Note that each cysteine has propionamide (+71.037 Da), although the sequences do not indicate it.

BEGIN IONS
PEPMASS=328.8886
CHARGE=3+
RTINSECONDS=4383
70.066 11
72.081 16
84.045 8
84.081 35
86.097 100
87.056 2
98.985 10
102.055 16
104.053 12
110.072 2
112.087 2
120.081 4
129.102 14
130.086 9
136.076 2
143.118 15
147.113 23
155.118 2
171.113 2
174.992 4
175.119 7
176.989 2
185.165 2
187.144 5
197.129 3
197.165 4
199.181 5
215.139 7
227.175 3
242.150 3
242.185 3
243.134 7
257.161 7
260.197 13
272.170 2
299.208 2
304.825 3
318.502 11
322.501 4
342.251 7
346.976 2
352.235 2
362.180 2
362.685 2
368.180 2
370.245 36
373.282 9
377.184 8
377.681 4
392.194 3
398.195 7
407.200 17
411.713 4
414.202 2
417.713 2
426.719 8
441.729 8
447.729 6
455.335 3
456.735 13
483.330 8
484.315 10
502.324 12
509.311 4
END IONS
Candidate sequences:
1. KGALLELLK - high
Formula: C46H85N11O12
Theoretical neutral mass: 983.6379 Da
Precursor error: +6.1 ppm
Matched intensity: 62%
Backbone bonds with an ion: 6 of 8
From protein: CLIP-associating protein 1 (CLASP1, Q7Z460)
Stretches of unproven order: K1-A3
Ions assigned:
84.045  imm E-H2O
84.081  imm K-NH3
86.097  imm L/I
102.055  imm E
120.081  b3-H2O²⁺
129.102  y1-H2O
130.086  y1-NH3
147.113  y1
187.144  y3²⁺
199.181  int(LL-CO)
215.139  int(LE-CO)
227.175  int(LL)
242.150  int(GAL)
242.185  y2-H2O
243.134  int(LE)
257.161  b3
260.197  y2
342.251  a4
352.235  b4-H2O
370.245  b4
373.282  y3
455.335  a5
483.330  b5
484.315  y4-H2O
502.324  y4

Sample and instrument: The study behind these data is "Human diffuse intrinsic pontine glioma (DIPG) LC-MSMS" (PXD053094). Species of origin: Homo sapiens. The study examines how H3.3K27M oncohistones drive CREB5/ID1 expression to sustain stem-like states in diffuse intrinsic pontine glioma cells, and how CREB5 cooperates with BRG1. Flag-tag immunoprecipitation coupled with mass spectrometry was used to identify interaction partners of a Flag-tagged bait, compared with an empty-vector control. Experimental condition: material: anti-Flag immunoprecipitate from whole-cell lysate; extract: Flag affinity pull-down, SDS-PAGE gel bands. Protein digestion was performed with trypsin. Precursors were fragmented using HCD; instrument: Q Exactive HF.